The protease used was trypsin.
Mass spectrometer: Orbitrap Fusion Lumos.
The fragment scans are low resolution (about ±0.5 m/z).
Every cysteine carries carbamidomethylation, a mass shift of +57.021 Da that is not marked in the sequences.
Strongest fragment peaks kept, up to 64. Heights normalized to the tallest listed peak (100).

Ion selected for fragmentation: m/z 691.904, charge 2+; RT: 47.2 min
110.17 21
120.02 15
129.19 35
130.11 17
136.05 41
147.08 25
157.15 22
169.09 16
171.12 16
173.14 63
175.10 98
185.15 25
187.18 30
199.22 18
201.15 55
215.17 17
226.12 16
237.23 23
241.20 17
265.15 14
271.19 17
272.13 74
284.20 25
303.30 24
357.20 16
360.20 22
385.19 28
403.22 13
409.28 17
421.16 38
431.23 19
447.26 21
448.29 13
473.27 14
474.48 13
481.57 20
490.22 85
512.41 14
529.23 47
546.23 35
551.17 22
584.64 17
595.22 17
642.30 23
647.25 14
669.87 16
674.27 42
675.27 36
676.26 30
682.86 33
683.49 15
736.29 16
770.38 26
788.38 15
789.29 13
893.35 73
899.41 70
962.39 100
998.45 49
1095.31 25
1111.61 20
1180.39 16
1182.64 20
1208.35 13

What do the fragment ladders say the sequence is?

For the precursor at m/z 691.904 in charge state 2+, the neutral mass is 1381.793 Da.

y series from the C-terminal end, starting value H2O + H+ (19.018):
y1 175.10: +156.08 = R
y2 303.30: +128.20 = K/Q
y4 529.23: +225.93 = a gap (could be E + P, or L/I + L/I, in either order)
y5 642.30: +113.07 = L/I
y6 770.38: +128.08 = K/Q
y7 899.41: +129.03 = E
y8 998.45: +99.04 = V
y9 1111.61: +113.16 = L/I
y10 1182.64: +71.03 = A
Interval from the last y ion to the full peptide (MH+): 200.16 = a gap (could be A + E, or L/I + S, or T + V, in either order)

We read the b series from the N-terminus, starting from a proton (1.007):
b2 201.15: +200.14 = a gap (could be A + E, or L/I + S, or T + V, in either order)
b3 272.13: +70.98 = A
b4 385.19: +113.06 = L/I

What the steps support is [200.14]ALVE(K/Q)L[225.93](K/Q)R; they leave the rest open. L stands for leucine or isoleucine, which have the same mass.

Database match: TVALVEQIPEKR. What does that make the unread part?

The gap of 200.14 is TV, calculated 200.116.
The gap of 225.93 is PE, calculated 226.095.
Calculated mass 1381.793 Da; observed 1381.793 Da.

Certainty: confident, 99%
Fragment annotation: 175.10 = y1, 272.13 = b3, 899.41 = y7, 173.14 = a2, 201.15 = b2, 998.45 = y8, 529.23 = y4, 682.86 = prec-H2O++, 385.19 = b4, 770.38 = y6, 303.30 = y2, 642.30 = y5, 1182.64 = y10, 1111.61 = y9, 595.22 = b6-H2O, 357.20 = a4